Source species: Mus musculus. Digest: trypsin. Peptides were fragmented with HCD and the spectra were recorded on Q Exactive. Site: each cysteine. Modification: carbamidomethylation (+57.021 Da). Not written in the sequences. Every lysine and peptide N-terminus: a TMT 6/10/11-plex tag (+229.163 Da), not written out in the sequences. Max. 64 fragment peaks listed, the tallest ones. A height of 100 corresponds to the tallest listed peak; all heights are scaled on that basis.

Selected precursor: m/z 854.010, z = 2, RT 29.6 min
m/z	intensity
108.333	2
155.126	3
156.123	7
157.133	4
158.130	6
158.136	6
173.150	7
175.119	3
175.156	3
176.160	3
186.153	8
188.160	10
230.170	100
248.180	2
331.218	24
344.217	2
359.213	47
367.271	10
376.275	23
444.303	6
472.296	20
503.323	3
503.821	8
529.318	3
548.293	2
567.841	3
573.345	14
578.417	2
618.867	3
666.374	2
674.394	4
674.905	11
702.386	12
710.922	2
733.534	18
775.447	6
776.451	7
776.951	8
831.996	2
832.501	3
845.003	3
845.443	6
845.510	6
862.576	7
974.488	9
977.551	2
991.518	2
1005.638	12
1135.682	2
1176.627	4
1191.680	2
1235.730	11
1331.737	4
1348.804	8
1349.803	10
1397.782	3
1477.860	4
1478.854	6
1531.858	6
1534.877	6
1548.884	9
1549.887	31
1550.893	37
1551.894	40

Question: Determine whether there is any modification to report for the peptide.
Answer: Modified: yes (methylation on E5).

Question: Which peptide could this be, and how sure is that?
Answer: ELTEE(+14.02)EKK (fairly confident)

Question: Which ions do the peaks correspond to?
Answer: y1 (376.275); y2 (733.534); y3 (862.576); y4 (1005.638); y4^2+ (503.323); y5^2+ (567.841); y6 (1235.730); y7 (1348.804); y7^2+ (674.905); b1 (359.213); b2 (472.296); b3 (573.345); b4 (702.386); b5 (845.443); b6 (974.488); b7 (1331.737); b7^2+ (666.374); a1 (331.218); a2 (444.303); a4 (674.394); p-18^2+ (845.003); whole tag (230.170); y7 13C (1349.803)

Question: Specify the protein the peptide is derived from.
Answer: Titin (Ttn, A2ASS6), residues 2050 to 2057.